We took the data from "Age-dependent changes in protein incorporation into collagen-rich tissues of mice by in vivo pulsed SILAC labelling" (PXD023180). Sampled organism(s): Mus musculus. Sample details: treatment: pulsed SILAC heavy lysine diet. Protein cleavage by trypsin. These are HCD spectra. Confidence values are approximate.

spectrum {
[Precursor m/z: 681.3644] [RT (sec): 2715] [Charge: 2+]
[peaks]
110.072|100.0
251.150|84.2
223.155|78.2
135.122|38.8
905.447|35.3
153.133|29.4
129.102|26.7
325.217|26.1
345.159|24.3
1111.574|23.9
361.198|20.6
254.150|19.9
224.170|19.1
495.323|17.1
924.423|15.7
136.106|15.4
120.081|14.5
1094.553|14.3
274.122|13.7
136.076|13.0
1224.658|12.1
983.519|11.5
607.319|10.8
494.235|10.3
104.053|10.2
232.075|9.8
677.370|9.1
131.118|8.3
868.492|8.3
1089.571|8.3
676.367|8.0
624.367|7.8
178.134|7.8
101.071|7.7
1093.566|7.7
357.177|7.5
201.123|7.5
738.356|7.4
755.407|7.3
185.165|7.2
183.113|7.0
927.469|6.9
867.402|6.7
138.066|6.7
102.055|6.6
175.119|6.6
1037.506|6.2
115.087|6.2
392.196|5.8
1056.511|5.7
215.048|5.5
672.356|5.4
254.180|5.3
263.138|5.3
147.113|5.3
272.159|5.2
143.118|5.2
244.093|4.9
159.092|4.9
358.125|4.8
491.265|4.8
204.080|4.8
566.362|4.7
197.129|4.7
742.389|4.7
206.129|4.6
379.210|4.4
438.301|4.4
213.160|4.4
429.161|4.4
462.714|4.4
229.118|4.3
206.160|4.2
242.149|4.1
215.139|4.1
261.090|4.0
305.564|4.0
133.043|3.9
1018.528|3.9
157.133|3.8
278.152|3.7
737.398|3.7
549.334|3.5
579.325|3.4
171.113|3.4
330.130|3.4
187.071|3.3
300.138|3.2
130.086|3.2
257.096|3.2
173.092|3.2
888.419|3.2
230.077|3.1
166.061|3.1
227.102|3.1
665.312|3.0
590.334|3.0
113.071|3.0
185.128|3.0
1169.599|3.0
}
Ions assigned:
153.133  y1 +K(+6)
224.170  y2 +A
325.217  y3 +T
438.301  y4 +L
495.323  y5 +G
624.367  y6 +E
755.407  y7 +M
868.492  y8 +L
983.519  y9 +D
1111.574  y10 +Q
1224.658  y11 +L
251.150  b2 +HL
379.210  b3 +Q
494.235  b4 +D
607.319  b5 +L
738.356  b6 +M
867.402  b7 +E
924.423  b8 +G
462.714  b8++
1037.506  b9 +L
135.122  y1-H2O
136.106  y1-NH3
206.160  y2-H2O
737.398  y7-H2O
1093.566  y10-H2O
1094.553  y10-NH3
361.198  b3-H2O
223.155  a2
579.325  a5
672.356  parent-H2O++
143.118  int(GL-CO)
171.113  int(GL)
173.092  int(TA)
187.071  int(EG)
197.129  int(LT-H2O)
201.123  int(DL-CO)
215.139  int(LT)
229.118  int(DL)
242.149  int(LQ)
244.093  int(QD)
254.150  int(GLT-H2O)
261.090  int(ME)
272.159  int(GLT)
357.177  int(LQD)
101.071  imm(Q)
102.055  imm(E)
104.053  imm(M)
110.072  imm(H)
Suggested sequence: HLQDLMEGLTAK(+6)
Confidence: 99%
Modified residues: a heavy SILAC label on K12; Intensity explained: 67%; Backbone bonds with an ion: 11 of 11; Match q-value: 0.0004